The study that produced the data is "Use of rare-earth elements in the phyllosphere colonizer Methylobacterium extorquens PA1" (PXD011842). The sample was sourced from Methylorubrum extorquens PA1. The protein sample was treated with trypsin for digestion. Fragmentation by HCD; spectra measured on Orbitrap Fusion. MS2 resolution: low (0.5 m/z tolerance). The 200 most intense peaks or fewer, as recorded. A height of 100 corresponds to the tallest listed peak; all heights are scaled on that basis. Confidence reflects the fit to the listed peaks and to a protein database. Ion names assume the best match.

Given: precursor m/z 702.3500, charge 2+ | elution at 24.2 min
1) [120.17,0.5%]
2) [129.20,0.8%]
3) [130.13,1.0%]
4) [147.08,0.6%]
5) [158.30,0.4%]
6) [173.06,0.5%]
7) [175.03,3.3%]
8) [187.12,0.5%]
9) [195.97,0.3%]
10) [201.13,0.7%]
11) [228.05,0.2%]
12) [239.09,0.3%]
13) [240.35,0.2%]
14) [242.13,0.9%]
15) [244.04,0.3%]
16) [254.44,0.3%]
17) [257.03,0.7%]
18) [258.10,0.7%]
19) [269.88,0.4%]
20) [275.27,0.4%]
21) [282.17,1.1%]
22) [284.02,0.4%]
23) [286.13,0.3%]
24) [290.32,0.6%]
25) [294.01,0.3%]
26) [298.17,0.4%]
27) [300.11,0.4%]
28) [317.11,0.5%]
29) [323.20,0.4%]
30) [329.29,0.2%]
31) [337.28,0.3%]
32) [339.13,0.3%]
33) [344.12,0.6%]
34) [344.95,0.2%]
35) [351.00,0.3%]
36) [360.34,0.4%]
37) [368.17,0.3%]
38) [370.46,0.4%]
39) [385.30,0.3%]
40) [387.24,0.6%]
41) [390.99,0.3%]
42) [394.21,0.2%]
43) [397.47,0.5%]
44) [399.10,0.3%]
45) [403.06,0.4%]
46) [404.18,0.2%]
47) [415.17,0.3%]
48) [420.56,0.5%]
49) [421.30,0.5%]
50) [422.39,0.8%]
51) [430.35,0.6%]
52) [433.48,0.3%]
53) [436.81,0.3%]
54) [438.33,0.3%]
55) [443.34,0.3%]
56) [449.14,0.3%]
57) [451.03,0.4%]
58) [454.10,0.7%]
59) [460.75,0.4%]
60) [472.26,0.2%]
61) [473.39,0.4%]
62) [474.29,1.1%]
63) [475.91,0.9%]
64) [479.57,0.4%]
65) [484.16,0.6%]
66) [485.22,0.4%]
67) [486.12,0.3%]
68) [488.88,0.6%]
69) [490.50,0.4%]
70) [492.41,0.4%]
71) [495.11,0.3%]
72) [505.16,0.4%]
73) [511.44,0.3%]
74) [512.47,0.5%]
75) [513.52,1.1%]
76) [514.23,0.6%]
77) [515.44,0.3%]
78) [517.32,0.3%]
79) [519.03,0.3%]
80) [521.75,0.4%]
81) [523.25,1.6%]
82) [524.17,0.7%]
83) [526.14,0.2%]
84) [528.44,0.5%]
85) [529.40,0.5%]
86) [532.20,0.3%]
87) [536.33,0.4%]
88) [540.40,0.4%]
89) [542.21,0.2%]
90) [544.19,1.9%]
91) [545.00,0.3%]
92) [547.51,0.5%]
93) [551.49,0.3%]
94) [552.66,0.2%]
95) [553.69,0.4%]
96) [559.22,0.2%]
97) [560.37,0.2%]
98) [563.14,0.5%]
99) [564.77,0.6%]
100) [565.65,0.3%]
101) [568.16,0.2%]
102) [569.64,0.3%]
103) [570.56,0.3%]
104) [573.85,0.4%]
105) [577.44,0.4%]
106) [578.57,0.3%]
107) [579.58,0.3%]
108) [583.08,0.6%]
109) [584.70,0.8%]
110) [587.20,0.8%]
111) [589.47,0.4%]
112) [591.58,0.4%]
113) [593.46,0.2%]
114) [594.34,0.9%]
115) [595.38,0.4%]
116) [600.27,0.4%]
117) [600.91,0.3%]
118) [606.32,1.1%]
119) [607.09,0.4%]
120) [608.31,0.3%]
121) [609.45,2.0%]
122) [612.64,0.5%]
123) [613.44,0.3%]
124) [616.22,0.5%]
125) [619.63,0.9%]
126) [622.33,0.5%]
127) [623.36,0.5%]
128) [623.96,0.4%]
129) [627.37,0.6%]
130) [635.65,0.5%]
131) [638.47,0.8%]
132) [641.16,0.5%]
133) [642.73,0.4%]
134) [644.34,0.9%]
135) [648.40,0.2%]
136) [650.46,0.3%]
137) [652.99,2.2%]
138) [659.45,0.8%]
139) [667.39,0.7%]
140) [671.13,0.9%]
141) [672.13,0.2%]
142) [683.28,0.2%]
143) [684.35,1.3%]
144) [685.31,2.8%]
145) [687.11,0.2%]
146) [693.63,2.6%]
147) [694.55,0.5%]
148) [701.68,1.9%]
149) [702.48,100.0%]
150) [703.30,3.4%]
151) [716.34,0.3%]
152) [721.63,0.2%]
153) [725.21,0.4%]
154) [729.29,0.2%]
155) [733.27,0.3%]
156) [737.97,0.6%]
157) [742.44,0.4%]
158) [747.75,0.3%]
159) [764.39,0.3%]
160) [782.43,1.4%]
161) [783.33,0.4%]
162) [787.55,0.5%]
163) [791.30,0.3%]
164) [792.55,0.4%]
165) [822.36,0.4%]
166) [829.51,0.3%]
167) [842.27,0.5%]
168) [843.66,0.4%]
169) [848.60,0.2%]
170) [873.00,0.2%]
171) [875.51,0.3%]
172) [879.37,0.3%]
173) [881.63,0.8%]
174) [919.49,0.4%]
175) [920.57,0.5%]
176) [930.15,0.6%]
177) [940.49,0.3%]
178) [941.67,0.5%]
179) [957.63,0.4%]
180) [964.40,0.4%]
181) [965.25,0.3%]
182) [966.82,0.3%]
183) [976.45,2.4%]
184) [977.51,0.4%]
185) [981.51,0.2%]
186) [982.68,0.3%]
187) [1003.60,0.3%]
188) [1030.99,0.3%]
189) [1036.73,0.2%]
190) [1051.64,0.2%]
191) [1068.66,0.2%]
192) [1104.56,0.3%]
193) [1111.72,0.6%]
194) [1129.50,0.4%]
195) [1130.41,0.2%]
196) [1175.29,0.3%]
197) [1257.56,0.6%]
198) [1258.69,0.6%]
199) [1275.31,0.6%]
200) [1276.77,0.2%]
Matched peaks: 147.08 y1 +K, 275.27 y2 +Q, 422.39 y3 +F, 523.25 y4 +T, 638.47 y5 +D, 782.43 y7 +GS, 919.49 y8 +H, 976.45 y9 +G, 1104.56 y10 +Q, 609.45 y11^2 +L, 652.99 y12^2 +S, 187.12 b2 +VS, 300.11 b3 +L, 622.33 b6 +QGH, 1129.50 b11, 1257.56 b12 +Q, 282.17 b3-H2O, 693.63 prec-H2O^2, 120.17 Imm-F, 524.17 y4 M+1, 783.33 y7 M+1, 977.51 y9 M+1, 1130.41 b11 M+1, 1258.69 b12 M+1
Call: VSLQGHGSDTFQK
Certainty: very high, 99%
Precursor error: +1.0 ppm
Share of listed intensity explained: 11%
Backbone bonds with an ion: 11 of 12
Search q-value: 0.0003
Protein: Multifunctional fusion protein (thiG, A0A2N9AY95)
Taxon: Methylorubrum extorquens
Measured neutral mass: 1402.685 Da